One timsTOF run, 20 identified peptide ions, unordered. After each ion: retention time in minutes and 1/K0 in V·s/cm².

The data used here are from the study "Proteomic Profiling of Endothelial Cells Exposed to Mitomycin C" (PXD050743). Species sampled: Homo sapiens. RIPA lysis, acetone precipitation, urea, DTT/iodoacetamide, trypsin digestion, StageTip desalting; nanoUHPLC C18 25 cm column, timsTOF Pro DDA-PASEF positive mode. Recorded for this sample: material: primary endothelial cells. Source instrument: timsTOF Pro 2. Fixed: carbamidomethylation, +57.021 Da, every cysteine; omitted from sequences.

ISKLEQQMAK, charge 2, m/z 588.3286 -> 1/K0 0.950, RT 10.2 min
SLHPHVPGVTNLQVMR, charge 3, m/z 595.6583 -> 1/K0 0.816, RT 31.0 min
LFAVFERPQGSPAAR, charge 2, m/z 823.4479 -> 1/K0 1.088, RT 32.9 min
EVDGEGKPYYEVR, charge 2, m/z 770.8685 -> 1/K0 1.058, RT 14.4 min
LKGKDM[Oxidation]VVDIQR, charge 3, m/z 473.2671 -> 1/K0 0.742, RT 11.3 min
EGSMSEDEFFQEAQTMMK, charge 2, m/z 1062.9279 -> 1/K0 1.203, RT 52.8 min
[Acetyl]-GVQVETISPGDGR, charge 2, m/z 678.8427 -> 1/K0 0.971, RT 26.8 min
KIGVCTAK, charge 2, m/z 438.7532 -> 1/K0 0.795, RT 7.2 min
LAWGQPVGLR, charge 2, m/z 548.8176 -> 1/K0 0.894, RT 35.5 min
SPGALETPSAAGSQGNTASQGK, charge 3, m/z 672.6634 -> 1/K0 0.954, RT 13.7 min
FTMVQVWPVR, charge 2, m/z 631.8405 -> 1/K0 0.929, RT 51.8 min
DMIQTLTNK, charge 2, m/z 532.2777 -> 1/K0 0.855, RT 27.0 min
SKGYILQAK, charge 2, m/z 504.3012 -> 1/K0 0.886, RT 12.0 min
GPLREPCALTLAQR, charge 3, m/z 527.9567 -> 1/K0 0.780, RT 27.2 min
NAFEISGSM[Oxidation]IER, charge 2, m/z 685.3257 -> 1/K0 0.955, RT 26.5 min
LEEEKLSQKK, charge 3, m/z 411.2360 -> 1/K0 0.734, RT 6.6 min
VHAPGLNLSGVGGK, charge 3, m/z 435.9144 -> 1/K0 0.733, RT 24.4 min
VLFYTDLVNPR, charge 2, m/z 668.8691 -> 1/K0 1.011, RT 47.4 min
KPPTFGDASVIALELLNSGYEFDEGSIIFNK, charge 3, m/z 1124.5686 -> 1/K0 1.110, RT 62.8 min
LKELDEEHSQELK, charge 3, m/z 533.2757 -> 1/K0 0.855, RT 11.3 min